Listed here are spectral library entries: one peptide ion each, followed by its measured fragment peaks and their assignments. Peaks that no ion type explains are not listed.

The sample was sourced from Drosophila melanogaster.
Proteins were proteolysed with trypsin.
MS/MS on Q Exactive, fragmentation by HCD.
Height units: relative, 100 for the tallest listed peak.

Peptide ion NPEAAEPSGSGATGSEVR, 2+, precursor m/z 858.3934
'1104.527' '100.0' [y12]
'212.103' '26.9' [b2]
'412.183' '21.2' [b4]
'395.156' '17.4' [b4-NH3]
'483.219' '16.7' [b5]
'1304.603' '16.6' [y14]
'341.146' '16.4' [b3]
'1233.566' '15.6' [y13]
'1375.641' '13.5' [y15]
'324.118' '12.3' [b3-NH3]
'612.261' '12.2' [b6]
'298.140' '11.6' [internal-PEA]
'274.187' '10.1' [y2]
'195.076' '9.9' [b2-NH3]
'466.193' '9.4' [b5-NH3]
'175.119' '9.4' [y1]
'227.103' '7.3' [internal-PE]
'776.387' '6.7' [y8]
'1007.470' '6.5' [y11]
'595.235' '6.4' [b6-NH3]
'323.135' '6.4' [b3-H2O]
'201.087' '5.8' [internal-EA]
'1086.507' '5.6' [y12-H2O]
'498.220' '5.3' [internal-PEAAE]
'920.439' '4.7' [y10]
'369.175' '4.2' [internal-PEAA]
'102.055' '3.7' [imm E]
Confidence: 0.99